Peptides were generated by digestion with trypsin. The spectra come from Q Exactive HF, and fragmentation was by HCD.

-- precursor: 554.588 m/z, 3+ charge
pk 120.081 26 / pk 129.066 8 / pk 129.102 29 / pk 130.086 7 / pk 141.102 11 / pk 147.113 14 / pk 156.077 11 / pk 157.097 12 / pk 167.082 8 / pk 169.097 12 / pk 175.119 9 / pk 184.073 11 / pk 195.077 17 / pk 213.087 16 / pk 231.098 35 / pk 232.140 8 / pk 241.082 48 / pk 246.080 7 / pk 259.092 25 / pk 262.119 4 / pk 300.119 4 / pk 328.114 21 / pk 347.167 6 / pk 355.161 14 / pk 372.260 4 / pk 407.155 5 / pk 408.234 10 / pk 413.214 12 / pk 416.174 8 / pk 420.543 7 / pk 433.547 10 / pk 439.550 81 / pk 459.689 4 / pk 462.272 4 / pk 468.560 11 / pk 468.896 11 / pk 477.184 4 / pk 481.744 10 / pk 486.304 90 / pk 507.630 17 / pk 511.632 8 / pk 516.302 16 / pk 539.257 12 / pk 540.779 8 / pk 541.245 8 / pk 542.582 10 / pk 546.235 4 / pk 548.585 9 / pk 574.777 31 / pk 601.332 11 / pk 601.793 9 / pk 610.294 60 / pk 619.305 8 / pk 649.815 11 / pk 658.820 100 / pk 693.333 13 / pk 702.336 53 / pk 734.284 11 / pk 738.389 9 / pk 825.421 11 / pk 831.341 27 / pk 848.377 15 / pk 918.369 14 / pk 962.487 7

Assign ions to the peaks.
147.113 is y1, 486.304 is y3, 601.332 is y4, 738.389 is y5, 825.421 is y6, 413.214 is y6^2, 962.487 is y7, 481.744 is y7^2, 539.257 is y8^2, 574.777 is y9^2, 610.294 is y10^2, 658.820 is y11^2, 439.550 is y11^3, 702.336 is y12^2, 468.560 is y12^3, 259.092 is b2, 129.102 is y1-H2O, 130.086 is y1-NH3, 649.815 is y11-H2O^2, 693.333 is y12-H2O^2, 241.082 is b2-H2O, 328.114 is b3-H2O, 231.098 is a2, 548.585 is precursor-H2O^3, 141.102 is int(PA-CO), 169.097 is int(PA), 213.087 is int(DP), 355.161 is int(PAAD), 477.184 is int(DHSH), 468.896 is y12^3+i

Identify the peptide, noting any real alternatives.
EESPAADHSHDPK[GG]K
Probability: 99%